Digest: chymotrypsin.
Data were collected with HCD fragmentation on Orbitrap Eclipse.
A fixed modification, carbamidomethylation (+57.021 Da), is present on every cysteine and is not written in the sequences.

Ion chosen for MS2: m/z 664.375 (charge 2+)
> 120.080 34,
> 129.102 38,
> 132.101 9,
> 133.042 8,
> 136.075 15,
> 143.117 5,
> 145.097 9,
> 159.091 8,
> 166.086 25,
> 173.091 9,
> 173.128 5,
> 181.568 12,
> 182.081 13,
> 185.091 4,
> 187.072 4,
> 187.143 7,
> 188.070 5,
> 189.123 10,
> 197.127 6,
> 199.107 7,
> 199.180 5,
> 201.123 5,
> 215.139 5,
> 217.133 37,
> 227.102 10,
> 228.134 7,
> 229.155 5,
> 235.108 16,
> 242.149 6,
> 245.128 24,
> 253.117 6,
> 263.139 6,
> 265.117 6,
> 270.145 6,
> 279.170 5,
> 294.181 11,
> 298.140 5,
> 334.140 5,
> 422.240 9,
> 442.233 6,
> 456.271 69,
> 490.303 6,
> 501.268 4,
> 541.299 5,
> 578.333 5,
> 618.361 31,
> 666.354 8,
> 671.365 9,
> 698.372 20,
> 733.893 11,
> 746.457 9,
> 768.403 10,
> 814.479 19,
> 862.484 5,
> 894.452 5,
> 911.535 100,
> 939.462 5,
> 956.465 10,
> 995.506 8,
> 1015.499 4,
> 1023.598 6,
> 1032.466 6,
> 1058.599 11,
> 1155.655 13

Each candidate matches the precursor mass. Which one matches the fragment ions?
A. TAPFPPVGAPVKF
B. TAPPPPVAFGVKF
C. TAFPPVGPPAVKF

Choose A, TAPFPPVGAPVKF. Number of matched b and y ions: 12 for A, 7 for B and 8 for C.

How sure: secure, 99%
Identified fragments:
* 166.086 = y1 +F
* 294.181 = y2 +K
* 490.303 = y4 +PV
* 618.361 = y6 +GA
* 814.479 = y8 +PV
* 911.535 = y9 +P
* 456.271 = y9++
* 1058.599 = y10 +F
* 1155.655 = y11 +P
* 578.333 = y11++
* 173.091 = b2 +TA
* 270.145 = b3 +P
* 145.097 = a2
* 242.149 = a3
* 197.127 = int. PV
* 217.133 = int. PF-CO
* 228.134 = int. VGA
* 245.128 = int. PF
* 422.240 = int. PPVGA
* 120.080 = immonium F